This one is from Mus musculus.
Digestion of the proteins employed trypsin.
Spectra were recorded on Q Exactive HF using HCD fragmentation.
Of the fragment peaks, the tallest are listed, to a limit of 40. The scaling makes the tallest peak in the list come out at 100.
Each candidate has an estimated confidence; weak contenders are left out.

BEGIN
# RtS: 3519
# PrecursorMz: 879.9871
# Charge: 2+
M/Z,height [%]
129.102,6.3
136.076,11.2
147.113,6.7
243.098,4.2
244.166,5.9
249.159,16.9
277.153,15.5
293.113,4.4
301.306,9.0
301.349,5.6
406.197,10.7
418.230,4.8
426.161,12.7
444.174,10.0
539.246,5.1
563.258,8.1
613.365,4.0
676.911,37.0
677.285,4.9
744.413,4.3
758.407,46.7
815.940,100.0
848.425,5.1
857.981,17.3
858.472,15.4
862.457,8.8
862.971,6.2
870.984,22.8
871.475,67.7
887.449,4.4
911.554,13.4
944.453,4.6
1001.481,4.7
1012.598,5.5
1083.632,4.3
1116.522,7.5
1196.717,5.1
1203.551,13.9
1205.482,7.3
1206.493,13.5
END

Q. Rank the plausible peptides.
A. YQDRLATPGLMIRPK (confidence 99%)

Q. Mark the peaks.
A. y1-H2O 129.102 | imm(Y) 136.076 | y1 147.113 | y2 244.166 | b4 563.258 | y12²⁺ 676.911 | b13²⁺ 758.407 | b7 848.425 | p-H2O²⁺ 870.984 | p-NH3²⁺ 871.475 | y8 911.554 | y9 1012.598 | y10 1083.632 | y11 1196.717

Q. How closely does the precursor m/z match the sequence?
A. Error in ppm: -0.8 (calculated m/z 879.9878).

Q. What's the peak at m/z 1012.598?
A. m/z 1012.598: y9, the last 9 residues (TPGLMIRPK), charge 1+.

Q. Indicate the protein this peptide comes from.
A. Sodium/potassium-transporting ATPase subunit beta-2 (Atp1b2, P14231), residues 73 to 87.